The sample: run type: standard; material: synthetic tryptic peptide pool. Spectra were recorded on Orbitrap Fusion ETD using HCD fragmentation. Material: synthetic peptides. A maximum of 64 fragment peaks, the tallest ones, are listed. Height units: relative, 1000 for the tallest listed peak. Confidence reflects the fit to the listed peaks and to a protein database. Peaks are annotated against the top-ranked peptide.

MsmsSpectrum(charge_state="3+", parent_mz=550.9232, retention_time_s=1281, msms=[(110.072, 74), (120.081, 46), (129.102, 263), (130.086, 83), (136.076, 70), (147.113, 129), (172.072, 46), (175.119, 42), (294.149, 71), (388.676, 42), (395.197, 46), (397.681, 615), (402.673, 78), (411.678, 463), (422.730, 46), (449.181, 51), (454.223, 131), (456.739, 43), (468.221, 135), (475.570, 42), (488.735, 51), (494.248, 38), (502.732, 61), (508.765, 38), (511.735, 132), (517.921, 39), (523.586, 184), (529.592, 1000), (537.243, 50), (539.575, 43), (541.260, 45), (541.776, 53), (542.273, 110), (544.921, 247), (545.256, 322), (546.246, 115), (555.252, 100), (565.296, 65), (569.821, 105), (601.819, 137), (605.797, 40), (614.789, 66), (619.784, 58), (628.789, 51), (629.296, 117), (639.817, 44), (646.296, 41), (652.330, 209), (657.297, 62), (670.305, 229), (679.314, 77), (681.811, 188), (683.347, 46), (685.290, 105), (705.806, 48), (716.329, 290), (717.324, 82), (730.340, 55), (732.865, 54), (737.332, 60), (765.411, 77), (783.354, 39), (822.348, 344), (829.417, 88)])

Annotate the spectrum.
147.113	y1+ +K
294.149	y2+ +M[+15.9949]
395.197	y3+ +T
542.273	y4+ +F
629.296	y5+ +S
716.329	y6+ +S
829.417	y7+ +L
475.570	y12+++
685.290	b6+
822.348	b7+ +H
411.678	b7++
468.221	b8++ +L
511.735	b9++ +S
555.252	b10++ +S
628.789	b11++ +F
679.314	b12++ +T
129.102	y1-H2O+
130.086	y1-NH3+
565.296	y5-CH4SO+
652.330	y6-CH4SO+
765.411	y7-CH4SO+
402.673	b7-H2O++
502.732	b9-H2O++
546.246	b10-H2O++
619.784	b11-H2O++
670.305	b12-H2O++
657.297	a6+
529.592	parent-CH4SO+++
544.921	parent-H2O+++
545.256	parent-NH3+++
110.072	Imm-H
120.081	Imm-F
717.324	y6+ isotope

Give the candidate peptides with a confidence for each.
[-17.0265]-QDSQRSHLSSFTM[+15.9949]K, 0.99